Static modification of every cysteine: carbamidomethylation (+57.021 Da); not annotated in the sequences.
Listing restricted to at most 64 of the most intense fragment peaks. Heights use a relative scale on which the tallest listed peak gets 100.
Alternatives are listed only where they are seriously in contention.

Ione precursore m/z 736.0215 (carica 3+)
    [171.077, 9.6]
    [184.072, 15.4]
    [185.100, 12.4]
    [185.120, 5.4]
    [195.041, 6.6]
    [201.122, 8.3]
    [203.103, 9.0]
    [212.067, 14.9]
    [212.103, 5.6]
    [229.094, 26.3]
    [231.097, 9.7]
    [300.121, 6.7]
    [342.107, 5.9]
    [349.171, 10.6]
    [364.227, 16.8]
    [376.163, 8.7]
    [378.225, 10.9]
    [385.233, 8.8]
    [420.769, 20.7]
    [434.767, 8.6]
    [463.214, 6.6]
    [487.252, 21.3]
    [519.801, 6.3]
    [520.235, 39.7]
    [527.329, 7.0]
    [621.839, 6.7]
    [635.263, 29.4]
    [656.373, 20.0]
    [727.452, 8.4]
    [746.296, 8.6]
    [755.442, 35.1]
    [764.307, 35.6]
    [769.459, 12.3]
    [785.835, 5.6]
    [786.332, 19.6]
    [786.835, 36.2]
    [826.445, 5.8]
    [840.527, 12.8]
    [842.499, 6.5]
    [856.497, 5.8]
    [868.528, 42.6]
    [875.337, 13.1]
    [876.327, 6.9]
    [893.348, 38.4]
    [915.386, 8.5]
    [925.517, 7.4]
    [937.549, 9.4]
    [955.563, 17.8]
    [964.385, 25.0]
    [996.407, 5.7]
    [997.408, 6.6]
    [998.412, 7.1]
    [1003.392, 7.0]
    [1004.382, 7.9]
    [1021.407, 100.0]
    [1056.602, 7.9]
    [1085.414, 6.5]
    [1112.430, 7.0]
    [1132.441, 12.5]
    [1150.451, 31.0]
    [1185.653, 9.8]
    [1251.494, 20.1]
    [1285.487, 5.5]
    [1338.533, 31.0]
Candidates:
- RKLEEVLSTEGAEEN(deam)GNSDK - 99%
Backbone bonds with an ion: 14 of 19
Source protein: Protein phosphatase 1G (PPM1G, O15355)
Position in protein: 520-539
Organism: Homo sapiens
Measured neutral mass: 2205.043 Da
Order taken from the database: R1-E4, S18-K20
Peak labels: y3+ +SDK at 349.171; y4+ +N at 463.214; y5+ +G at 520.235; y6+ +N(deam) at 635.263; y7+ +E at 764.307; y8+ +E at 893.348; y9+ +A at 964.385; y10+ +G at 1021.407; y11+ +E at 1150.451; y12+ +T at 1251.494; y13+ +S at 1338.533; b4+ at 527.329; b5+ +E at 656.373; b6+ +V at 755.442; b6++ at 378.225; b7+ +L at 868.528; b7++ at 434.767; b8+ +S at 955.563; b9+ +T at 1056.602; b10+ +E at 1185.653; b11++ +G at 621.839; y7-H2O+ at 746.296; y8-H2O+ at 875.337; y8-NH3+ at 876.327; y10-H2O+ at 1003.392; y10-NH3+ at 1004.382; y11-H2O+ at 1132.441; b8-H2O+ at 937.549; b9-H2O++ at 519.801; a6+ at 727.452; a7+ at 840.527; int(LS) at 201.122; int(TE-CO) at 203.103; int(TE) at 231.097

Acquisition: The sample comes from Homo sapiens. Sample details: material: high-grade serous ovarian tumour tissue; clinical group: high-grade serous ovarian cancer. Proteolytic enzyme: trypsin. Fragmentation by HCD.